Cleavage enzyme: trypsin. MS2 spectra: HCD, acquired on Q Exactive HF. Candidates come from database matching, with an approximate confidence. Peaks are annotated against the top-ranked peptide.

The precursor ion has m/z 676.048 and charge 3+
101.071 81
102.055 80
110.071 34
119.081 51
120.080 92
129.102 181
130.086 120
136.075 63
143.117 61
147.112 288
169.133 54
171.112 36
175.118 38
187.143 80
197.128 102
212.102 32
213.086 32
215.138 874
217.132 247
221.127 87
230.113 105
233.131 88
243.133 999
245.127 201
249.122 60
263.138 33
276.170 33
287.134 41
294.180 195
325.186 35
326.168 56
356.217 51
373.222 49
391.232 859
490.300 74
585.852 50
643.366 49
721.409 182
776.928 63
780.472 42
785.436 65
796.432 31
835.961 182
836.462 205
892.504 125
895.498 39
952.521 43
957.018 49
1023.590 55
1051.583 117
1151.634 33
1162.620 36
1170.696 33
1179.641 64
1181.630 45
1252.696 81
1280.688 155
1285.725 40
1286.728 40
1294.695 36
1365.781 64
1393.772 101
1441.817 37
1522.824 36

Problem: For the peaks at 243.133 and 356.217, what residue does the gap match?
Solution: The peaks are 113.084 apart, matching leucine or isoleucine (L/I) with residue mass 113.084.

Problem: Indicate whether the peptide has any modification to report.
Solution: None.

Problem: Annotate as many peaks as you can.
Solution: 101.071 is immonium Q | 102.055 is immonium E | 120.080 is immonium F | 129.102 is y1-H2O | 130.086 is y1-NH3 | 143.117 is int IG-CO | 147.112 is y1 | 169.133 is int VP-CO | 171.112 is int IG | 197.128 is int VP | 212.102 is int TQ-H2O | 215.138 is a2 | 217.132 is int PF-CO | 230.113 is int TQ | 243.133 is b2 | 245.127 is int PF | 276.170 is y2-H2O | 287.134 is int TQG | 294.180 is y2 | 356.217 is b3 | 373.222 is y3-H2O | 391.232 is y3 | 490.300 is y4 | 585.852 is y11²⁺ | 643.366 is y12²⁺ | 721.409 is y14²⁺ | 776.928 is y15-NH3²⁺ | 785.436 is y15²⁺ | 835.961 is y16²⁺ | 836.462 is y16²⁺ iso1 | 892.504 is y17²⁺ | 957.018 is y18²⁺ | 1170.696 is y11 | 1285.725 is y12 | 1286.728 is y12 iso1 | 1441.817 is y14

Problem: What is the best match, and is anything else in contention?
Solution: IEITQGVDSARPIGVVPFK
Assignment confidence: 0.99
Other candidates: none close